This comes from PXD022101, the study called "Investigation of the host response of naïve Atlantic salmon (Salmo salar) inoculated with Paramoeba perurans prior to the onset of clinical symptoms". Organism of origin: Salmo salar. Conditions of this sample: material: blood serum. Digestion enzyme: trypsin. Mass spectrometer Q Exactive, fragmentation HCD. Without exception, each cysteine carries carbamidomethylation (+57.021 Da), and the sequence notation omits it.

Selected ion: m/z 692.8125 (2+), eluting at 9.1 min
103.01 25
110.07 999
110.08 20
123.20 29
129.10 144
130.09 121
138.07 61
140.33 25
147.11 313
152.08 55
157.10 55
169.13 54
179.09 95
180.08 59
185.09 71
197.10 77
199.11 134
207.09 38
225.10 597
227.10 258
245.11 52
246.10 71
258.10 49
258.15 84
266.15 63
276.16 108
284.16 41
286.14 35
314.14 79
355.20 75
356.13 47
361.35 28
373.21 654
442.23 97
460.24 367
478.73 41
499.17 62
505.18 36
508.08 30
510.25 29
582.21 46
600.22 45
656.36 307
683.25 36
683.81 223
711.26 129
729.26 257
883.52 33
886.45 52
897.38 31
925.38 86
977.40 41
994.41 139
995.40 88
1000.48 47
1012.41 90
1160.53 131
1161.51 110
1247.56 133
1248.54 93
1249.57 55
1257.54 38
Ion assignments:
147.11 → y1 +K
276.16 → y2 +E
373.21 → y3 +P
460.24 → y4 +S
656.36 → y6 +PV
886.45 → y8 +TE
1160.53 → y10 +CN
1247.56 → y11 +S
225.10 → b2 +HS
499.17 → b4 +CN
600.22 → b5 +T
729.26 → b6 +E
925.38 → b8 +PV
1012.41 → b9 +S
129.10 → y1-H2O
130.09 → y1-NH3
258.15 → y2-H2O
355.20 → y3-H2O
442.23 → y4-H2O
207.09 → b2-H2O
582.21 → b5-H2O
711.26 → b6-H2O
356.13 → b6-H2O(2+)
994.41 → b9-H2O
995.40 → b9-NH3
197.10 → a2
897.38 → a8
683.81 → precursor-H2O(2+)
157.10 → internal SP-CO
185.09 → internal SP
199.11 → internal EP-CO
227.10 → internal EP
266.15 → internal PVS-H2O
284.16 → internal PVS
314.14 → internal SPE
510.25 → internal PVSPE
110.07 → imm. H
Rank 1: HSCNTEPVSPEK
Chance of being right: 0.99
Mods: only the fixed ones
Chemical formula: C56H89N17O22S
Error: +1.1 ppm
Intensity explained: 84%
From protein: Alpha-2-HS-glycoprotein 1 (ahsg1, A0A1S3KKE9)
Species: Salmo salar
Observed mass: 1383.610 Da